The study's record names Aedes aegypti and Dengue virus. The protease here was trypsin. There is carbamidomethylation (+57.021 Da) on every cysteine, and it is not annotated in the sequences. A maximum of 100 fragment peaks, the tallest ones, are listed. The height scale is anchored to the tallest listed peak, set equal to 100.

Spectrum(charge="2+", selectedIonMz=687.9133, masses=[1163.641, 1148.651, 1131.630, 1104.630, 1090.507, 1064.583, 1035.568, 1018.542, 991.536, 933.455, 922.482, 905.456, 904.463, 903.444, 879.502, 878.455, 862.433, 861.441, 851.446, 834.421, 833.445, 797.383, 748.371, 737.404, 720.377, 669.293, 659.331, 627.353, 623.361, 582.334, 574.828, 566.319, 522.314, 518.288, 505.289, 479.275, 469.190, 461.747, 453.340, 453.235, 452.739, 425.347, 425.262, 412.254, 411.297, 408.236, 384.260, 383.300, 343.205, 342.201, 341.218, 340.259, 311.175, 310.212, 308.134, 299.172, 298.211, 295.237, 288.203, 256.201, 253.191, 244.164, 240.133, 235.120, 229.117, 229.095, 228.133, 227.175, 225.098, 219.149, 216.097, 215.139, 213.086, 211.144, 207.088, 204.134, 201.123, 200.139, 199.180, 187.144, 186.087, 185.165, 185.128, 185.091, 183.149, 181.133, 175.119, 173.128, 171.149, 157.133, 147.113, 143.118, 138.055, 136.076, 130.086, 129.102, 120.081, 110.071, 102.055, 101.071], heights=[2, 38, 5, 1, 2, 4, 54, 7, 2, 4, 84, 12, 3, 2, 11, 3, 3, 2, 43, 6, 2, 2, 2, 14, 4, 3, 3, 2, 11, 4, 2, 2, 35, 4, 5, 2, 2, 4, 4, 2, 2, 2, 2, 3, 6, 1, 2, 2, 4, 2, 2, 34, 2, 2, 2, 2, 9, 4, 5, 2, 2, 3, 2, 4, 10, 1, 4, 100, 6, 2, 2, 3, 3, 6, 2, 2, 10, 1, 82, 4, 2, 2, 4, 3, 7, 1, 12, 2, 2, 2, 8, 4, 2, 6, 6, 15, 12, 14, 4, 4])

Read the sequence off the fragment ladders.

Given a precursor m/z of 687.9133 and a charge of 2+, the neutral mass equals 1373.812 Da.

The y ladder begins at 19.018 (water plus a proton) and is read from the C-terminus:
y1 175.119: +156.101 = R
y2 288.203: +113.084 = L/I
y3 425.262: +137.059 = H
y4 522.314: +97.052 = P
y5 623.361: +101.047 = T
y6 737.404: +114.043 = N
y7 851.446: +114.042 = N
y8 922.482: +71.036 = A
y9 1035.568: +113.086 = L/I
y10 1148.651: +113.083 = L/I
Step from the final y ion to the whole peptide (MH+): 226.17 = a mass that would fit L/I + L/I

b fragments, read from the N-terminus, starting with one proton (1.007):
b2 227.175: +226.168 = a mass that would fit L/I + L/I
b3 340.259: +113.084 = L/I
b4 453.340: +113.081 = L/I

Putting the steps together: [gap 226.168]LLANNTPHLR. This is not a full sequence. Read L as L or I.

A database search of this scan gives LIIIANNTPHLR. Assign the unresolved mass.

226.168 = LI (calculated 226.168)
The peptide's calculated mass is 1373.814 Da.

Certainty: 99%
Interpreted peaks: Imm-H 110.071 | internal IA-CO 157.133 | y1 175.119 | internal IA 185.128 | internal AN 186.087 | a2 199.180 | internal NT 216.097 | b2 227.175 | internal NN 229.095 | internal PH 235.120 | y2 288.203 | internal IIA 298.211 | internal IAN 299.172 | b3 340.259 | y3-NH3 408.236 | internal IIIA 411.297 | internal IIAN 412.254 | y3 425.262 | a4 425.347 | y8-H2O(2+) 452.739 | y8-NH3(2+) 453.235 | b4 453.340 | y8(2+) 461.747 | y4-NH3 505.289 | y9(2+) 518.288 | y4 522.314 | y10-NH3(2+) 566.319 | y10(2+) 574.828 | y5 623.361 | y6-NH3 720.377 | y6 737.404 | y7-NH3 834.421 | y7 851.446 | y8-NH3 905.456 | y8 922.482 | y9-NH3 1018.542 | y9 1035.568 | y10-NH3 1131.630 | y10 1148.651